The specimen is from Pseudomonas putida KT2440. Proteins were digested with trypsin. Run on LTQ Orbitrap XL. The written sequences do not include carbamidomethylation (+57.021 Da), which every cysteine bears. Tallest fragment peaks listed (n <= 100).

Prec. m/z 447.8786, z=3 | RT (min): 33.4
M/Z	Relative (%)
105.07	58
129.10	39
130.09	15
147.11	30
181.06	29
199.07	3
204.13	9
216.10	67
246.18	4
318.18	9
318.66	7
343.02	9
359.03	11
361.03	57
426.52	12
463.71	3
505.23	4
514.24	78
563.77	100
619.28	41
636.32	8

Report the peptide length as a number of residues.
Length: 11 residues.

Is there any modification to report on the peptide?
No, nothing to report.

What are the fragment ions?
147.11 y1 +K, 204.13 y2 +G, 318.18 y3 +N, 463.71 y7++, 514.24 y8++ +T, 563.77 y9++ +V, 216.10 b2 +SQ, 129.10 y1-H2O, 130.09 y1-NH3, 505.23 y8-H2O++, 619.28 y10-NH3++, 199.07 b2-NH3

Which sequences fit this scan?
SQVTCRYENGK
Conf.: confident, 99%